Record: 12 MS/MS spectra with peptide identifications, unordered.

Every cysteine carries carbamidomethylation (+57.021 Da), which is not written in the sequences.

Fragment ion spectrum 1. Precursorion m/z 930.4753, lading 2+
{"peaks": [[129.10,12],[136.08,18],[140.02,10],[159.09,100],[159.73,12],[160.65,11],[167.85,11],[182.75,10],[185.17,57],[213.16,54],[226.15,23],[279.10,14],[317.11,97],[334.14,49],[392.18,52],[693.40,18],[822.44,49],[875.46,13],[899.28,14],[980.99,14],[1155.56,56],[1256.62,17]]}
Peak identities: [(136.08, "imm. Y"), (159.09, "imm. W"), (185.17, "a2"), (213.16, "b2"), (226.15, "PK internal"), (334.14, "y2"), (392.18, "LYD internal"), (1155.56, "y10"), (1256.62, "y11")]
Candidate: VLYDLTPKPPATTEWE
Certainty: 90%
Could also be: -
Intensity explained: 60%

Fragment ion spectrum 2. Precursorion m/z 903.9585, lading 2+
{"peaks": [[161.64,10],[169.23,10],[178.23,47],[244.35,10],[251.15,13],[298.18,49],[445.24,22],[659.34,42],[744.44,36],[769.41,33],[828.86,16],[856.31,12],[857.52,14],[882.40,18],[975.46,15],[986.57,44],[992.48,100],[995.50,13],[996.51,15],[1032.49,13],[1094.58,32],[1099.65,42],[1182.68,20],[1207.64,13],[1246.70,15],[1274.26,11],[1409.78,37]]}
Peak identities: [(744.44, "y7"), (857.52, "y8"), (986.57, "y9"), (1099.65, "y10"), (1182.68, "y11-CH4SO")]
Candidate: SMDNLM[+15.9949]LELLQTGAVR
Certainty: 90%
Could also be: -
Intensity explained: 22%
Species: Trichoplusia ni

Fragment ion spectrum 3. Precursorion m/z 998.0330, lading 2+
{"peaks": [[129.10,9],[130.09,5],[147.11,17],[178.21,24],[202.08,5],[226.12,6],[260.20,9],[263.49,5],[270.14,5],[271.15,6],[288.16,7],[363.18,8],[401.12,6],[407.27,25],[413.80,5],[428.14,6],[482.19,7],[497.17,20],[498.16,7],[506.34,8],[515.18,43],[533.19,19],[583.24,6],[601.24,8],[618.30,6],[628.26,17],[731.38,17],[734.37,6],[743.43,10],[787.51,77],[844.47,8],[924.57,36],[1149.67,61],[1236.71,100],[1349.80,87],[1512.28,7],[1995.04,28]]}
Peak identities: [(129.10, "y1-H2O"), (130.09, "y1-NH3"), (147.11, "y1"), (202.08, "NS internal"), (226.12, "PQ internal"), (260.20, "y2"), (363.18, "PQH internal"), (407.27, "y3"), (428.14, "b4-H2O"), (506.34, "y4"), (515.18, "b5-H2O"), (533.19, "b5"), (628.26, "b6-H2O"), (787.51, "y7"), (924.57, "y8"), (1149.67, "y10"), (1236.71, "y11"), (1349.80, "y12")]
Candidate: ESDNSILSPQHPAIVFLK
Certainty: 99%
Could also be: -
Intensity explained: 74%
Species: Trichoplusia ni

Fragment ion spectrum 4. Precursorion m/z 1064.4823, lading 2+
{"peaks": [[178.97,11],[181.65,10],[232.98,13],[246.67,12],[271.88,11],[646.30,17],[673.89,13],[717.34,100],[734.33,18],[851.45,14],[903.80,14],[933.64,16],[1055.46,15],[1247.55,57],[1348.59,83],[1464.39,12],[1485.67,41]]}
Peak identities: [(646.30, "y5"), (717.34, "y6"), (734.33, "y13-H2O++"), (1055.46, "parent-H2O++"), (1247.55, "y11"), (1348.59, "y12"), (1485.67, "y13")]
Candidate: [-17.0265]-QGYTPLHTACLADAPDCVR
Certainty: 90%
Could also be: -
Intensity explained: 73%

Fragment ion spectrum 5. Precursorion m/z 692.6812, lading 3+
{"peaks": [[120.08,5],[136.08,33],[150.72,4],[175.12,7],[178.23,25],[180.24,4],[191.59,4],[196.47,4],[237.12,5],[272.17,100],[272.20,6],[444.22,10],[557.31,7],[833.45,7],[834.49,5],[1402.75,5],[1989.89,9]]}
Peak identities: [(120.08, "imm. F"), (136.08, "imm. Y"), (175.12, "y1"), (272.17, "y2"), (444.22, "y4"), (557.31, "y5"), (833.45, "y7")]
Candidate: QLFDTVSSTYTYLLGDPR
Certainty: 90%
Could also be: -
Intensity explained: 71%
Species: Trichoplusia ni

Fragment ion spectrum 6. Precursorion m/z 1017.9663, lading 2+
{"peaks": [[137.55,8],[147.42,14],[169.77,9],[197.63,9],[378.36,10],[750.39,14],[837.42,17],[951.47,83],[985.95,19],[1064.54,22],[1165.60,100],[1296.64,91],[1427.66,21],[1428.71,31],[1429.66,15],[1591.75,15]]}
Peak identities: [(750.39, "y6"), (837.42, "y7"), (951.47, "y8"), (1064.54, "y9"), (1165.60, "y10"), (1296.64, "y11"), (1427.66, "y12")]
Candidate: LSDEYMMTLNSFQATQR
Certainty: 90%
Could also be: -
Intensity explained: 73%
Species: Trichoplusia ni

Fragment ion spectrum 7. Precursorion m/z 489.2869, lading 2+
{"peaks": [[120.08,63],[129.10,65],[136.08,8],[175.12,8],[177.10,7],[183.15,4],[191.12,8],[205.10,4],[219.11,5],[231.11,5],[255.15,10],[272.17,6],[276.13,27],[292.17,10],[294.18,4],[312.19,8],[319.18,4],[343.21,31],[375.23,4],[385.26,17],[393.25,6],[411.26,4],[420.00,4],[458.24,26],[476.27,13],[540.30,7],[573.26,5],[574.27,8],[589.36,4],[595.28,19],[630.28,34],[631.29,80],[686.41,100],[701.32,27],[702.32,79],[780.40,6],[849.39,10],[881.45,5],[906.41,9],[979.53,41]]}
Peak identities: [(129.10, "y1-H2O"), (136.08, "imm. Y"), (292.17, "b2"), (375.23, "y3"), (476.27, "y4"), (589.36, "y5"), (686.41, "y6")]
Candidate: YKPITVEK
Certainty: 95%
Could also be: -
Intensity explained: 26%
Species: Trichoplusia ni

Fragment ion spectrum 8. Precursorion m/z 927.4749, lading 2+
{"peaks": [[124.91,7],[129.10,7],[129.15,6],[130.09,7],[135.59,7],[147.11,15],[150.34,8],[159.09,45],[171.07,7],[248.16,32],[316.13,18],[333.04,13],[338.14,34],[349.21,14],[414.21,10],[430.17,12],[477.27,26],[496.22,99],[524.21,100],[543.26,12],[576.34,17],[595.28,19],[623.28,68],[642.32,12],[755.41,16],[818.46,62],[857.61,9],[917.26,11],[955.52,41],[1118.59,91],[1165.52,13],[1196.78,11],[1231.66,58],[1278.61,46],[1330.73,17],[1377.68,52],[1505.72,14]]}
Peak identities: [(129.10, "y1-H2O"), (130.09, "y1-NH3"), (147.11, "y1"), (159.09, "imm. W"), (248.16, "y2"), (316.13, "EW internal"), (338.14, "b3"), (349.21, "y3"), (414.21, "IYH internal"), (430.17, "YHE internal"), (477.27, "y4"), (496.22, "a4"), (524.21, "b4"), (543.26, "IYHE internal"), (576.34, "y5"), (623.28, "b5"), (818.46, "y7"), (955.52, "y8"), (1118.59, "y9"), (1165.52, "b9"), (1231.66, "y10"), (1278.61, "b10"), (1330.73, "y11"), (1377.68, "b11"), (1505.72, "b12")]
Candidate: [-17.0265]-QPEWVIYHELVQTTK
Certainty: 99%
Could also be: -
Intensity explained: 88%

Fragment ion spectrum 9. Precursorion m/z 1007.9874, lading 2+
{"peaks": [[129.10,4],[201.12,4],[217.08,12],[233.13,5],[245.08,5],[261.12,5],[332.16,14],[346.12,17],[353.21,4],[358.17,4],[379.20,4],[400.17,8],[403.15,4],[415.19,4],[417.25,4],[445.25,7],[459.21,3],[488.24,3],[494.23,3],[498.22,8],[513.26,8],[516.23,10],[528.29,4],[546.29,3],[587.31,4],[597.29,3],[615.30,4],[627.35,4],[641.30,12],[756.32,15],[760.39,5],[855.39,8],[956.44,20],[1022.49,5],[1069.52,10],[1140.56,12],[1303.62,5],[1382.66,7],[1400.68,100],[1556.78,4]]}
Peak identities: [(129.10, "y1-H2O"), (201.12, "TV internal"), (217.08, "b2"), (245.08, "DE internal"), (261.12, "y2-NH3"), (332.16, "PYA internal"), (346.12, "b3"), (379.20, "y3"), (415.19, "DELG internal"), (445.25, "PYAI internal"), (459.21, "b4"), (488.24, "a5"), (494.23, "y4"), (498.22, "b5-H2O"), (516.23, "b5"), (546.29, "PYAIT internal"), (587.31, "a6"), (597.29, "b6-H2O"), (615.30, "b6"), (641.30, "y5"), (756.32, "y6"), (855.39, "y7"), (956.44, "y8"), (1069.52, "y9"), (1140.56, "y10"), (1303.62, "y11"), (1382.66, "y12-H2O"), (1400.68, "y12"), (1556.78, "y14")]
Candidate: TDELGVPYAITVDFDTMK
Certainty: 99%
Could also be: -
Intensity explained: 85%
Species: Trichoplusia ni

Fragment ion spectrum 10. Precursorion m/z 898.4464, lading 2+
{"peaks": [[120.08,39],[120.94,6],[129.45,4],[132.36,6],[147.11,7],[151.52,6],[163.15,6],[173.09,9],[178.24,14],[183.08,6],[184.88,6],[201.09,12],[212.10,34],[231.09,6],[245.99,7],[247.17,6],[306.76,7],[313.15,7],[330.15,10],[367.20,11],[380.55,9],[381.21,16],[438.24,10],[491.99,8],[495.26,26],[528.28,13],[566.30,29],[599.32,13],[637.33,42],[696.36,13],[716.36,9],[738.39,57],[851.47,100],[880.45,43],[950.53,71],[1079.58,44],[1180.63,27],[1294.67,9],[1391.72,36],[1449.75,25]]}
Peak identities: [(120.08, "imm. F"), (147.11, "y1"), (173.09, "a2"), (183.08, "b2-H2O"), (201.09, "b2"), (212.10, "PN internal"), (313.15, "PNT internal"), (330.15, "b3-H2O"), (367.20, "y3"), (438.24, "y4"), (495.26, "y5"), (566.30, "y6"), (637.33, "y7"), (696.36, "y14++"), (716.36, "y15-NH3++"), (738.39, "y8"), (851.47, "y9"), (950.53, "y10"), (1079.58, "y11"), (1180.63, "y12"), (1294.67, "y13"), (1391.72, "y14")]
Candidate: EAFGPNTEVLTAAGAGYK
Certainty: 99%
Could also be: -
Intensity explained: 75%
Species: Trichoplusia ni

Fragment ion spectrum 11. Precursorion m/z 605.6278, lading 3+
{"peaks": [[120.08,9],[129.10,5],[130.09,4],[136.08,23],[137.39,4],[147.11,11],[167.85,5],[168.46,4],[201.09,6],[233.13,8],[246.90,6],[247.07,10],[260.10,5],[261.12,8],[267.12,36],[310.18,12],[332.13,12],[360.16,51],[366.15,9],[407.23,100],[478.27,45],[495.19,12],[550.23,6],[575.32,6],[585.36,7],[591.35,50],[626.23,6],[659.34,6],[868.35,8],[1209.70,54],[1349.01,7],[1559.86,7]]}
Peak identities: [(129.10, "y1-H2O"), (130.09, "y1-NH3"), (136.08, "imm. Y"), (147.11, "y1"), (201.09, "AE internal"), (233.13, "PY-CO internal"), (261.12, "PY internal"), (267.12, "a2"), (310.18, "y2"), (332.13, "AEM internal"), (366.15, "b3"), (407.23, "y3"), (478.27, "y4"), (495.19, "b4"), (591.35, "y5"), (626.23, "b5"), (868.35, "b7")]
Candidate: MYAEMLEENILAPYK
Certainty: 99%
Could also be: -
Intensity explained: 65%

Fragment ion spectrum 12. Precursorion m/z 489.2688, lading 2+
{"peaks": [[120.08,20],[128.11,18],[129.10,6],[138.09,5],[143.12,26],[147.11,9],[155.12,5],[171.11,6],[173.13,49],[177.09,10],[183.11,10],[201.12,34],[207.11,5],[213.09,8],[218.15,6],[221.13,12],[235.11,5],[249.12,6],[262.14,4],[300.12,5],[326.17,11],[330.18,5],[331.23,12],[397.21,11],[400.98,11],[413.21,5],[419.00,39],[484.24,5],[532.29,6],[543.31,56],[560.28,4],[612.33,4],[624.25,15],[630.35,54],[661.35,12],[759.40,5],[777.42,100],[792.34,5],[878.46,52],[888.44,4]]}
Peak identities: [(120.08, "imm. F"), (129.10, "y1-H2O"), (147.11, "y1"), (173.13, "a2"), (183.11, "b2-H2O"), (201.12, "b2"), (207.11, "FS-CO internal"), (213.09, "PD internal"), (218.15, "y2"), (221.13, "TF-CO internal"), (235.11, "FS internal"), (249.12, "TF internal"), (300.12, "SPD internal"), (326.17, "PDL internal"), (330.18, "b3-H2O"), (331.23, "y3"), (397.21, "PDLA internal"), (413.21, "SPDL internal"), (543.31, "y5"), (612.33, "y6-H2O"), (630.35, "y6"), (759.40, "y7-H2O"), (777.42, "y7"), (878.46, "y8")]
Candidate: VTFSPDLAK
Certainty: 99%
Could also be: -
Intensity explained: 74%
Species: Trichoplusia ni

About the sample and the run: The study covers Spodoptera frugiperda and Trichoplusia ni. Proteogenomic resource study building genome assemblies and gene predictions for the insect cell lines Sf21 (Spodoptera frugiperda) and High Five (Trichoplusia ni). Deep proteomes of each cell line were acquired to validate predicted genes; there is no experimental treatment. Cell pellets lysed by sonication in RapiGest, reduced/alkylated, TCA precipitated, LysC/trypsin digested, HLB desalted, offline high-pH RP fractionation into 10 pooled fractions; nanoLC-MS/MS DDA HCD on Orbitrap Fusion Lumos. Digestion protease: trypsin. Fragment peaks have been charge-reduced to 1+ wherever their charge could be determined.